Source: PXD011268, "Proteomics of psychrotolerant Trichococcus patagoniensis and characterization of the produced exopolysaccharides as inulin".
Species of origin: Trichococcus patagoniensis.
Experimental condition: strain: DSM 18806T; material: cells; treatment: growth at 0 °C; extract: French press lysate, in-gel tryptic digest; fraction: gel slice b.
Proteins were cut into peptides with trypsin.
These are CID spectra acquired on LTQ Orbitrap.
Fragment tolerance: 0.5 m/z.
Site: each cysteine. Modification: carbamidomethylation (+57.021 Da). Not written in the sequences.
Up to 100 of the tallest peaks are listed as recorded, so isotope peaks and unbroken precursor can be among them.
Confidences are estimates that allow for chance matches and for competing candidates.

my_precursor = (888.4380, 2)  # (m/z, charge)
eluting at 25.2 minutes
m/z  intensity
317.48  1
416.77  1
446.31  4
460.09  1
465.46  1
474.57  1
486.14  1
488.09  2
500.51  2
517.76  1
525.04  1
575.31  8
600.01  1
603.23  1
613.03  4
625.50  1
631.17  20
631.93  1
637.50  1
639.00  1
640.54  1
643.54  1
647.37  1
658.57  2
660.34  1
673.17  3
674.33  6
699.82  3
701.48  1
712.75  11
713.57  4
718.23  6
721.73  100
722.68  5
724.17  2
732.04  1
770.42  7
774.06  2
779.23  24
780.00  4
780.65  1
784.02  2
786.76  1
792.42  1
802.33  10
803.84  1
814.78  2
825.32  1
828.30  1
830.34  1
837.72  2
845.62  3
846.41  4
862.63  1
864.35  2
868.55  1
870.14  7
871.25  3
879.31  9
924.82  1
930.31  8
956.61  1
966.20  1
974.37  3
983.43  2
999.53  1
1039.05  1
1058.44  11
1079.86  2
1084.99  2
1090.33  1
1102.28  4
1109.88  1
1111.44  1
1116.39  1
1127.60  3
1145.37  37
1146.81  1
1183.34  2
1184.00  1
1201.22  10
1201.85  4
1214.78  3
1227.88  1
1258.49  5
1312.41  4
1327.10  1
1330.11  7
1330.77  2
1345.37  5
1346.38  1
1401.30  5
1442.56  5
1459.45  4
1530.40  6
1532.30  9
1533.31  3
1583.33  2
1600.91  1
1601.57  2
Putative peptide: FADPSLSQQQVEEAAR [0.99]
Modified residues: none
Elemental formula: C75H118N22O28
Mass error: +7.2 ppm
Bond coverage: 13 of 15
Protein match: ATP-binding cassette subfamily B protein (C8U37_10919, A0A2T5IKA6)
Residues: 433-448
Taxon: Trichococcus patagoniensis
Precursor neutral mass: 1774.861 Da
Order not shown by the fragments: F1-A2, A15-R16
Ion assignments: y4 446.31, y5 575.31, b6-18 613.03, b6 631.17, y12^2 673.17, y6 674.33, y13-18^2 712.75, b7 718.23, y13^2 721.73, y14^2 779.23, y7 802.33, b8 846.41, precursor-18^2 879.31, y8 930.31, b9 974.37, y9 1058.44, b10 1102.28, y10-18 1127.60, y10 1145.37, b11 1201.22, y11 1258.49, b12-18 1312.41, y12 1345.37, y12 13C 1346.38, b13 1459.45, b14 1530.40